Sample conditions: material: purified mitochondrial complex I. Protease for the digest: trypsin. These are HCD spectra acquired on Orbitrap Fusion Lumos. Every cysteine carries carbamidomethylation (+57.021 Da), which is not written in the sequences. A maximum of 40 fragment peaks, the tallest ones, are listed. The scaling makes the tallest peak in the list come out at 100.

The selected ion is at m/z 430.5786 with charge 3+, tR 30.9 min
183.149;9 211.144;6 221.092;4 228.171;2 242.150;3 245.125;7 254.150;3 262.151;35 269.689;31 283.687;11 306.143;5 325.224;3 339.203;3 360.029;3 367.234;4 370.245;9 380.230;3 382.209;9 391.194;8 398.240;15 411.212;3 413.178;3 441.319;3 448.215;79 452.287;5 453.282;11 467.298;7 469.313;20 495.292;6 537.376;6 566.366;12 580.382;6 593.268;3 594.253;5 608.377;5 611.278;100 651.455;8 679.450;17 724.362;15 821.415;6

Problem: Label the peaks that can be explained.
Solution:
* 211.144 = b2-NH3
* 221.092 = internal YG
* 228.171 = b2
* 242.150 = internal AGL
* 245.125 = y2-NH3
* 262.151 = y2
* 283.687 = b6++
* 306.143 = y5++
* 339.203 = b4-NH3
* 370.245 = internal KAGL
* 391.194 = y3
* 411.212 = y7++
* 441.319 = a5
* 448.215 = y4
* 452.287 = b5-NH3
* 469.313 = b5
* 566.366 = b6
* 593.268 = y5-H2O
* 594.253 = y5-NH3
* 611.278 = y5
* 651.455 = a7
* 679.450 = b7
* 724.362 = y6
* 821.415 = y7

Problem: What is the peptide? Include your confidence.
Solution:
- VKAGLPLYGESR (firm)

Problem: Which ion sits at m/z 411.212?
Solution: m/z 411.212 is labelled y7++, which refers to the last 7 residues (PLYGESR), charge 2+.

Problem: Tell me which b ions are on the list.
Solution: b2, b5, b6 and b7.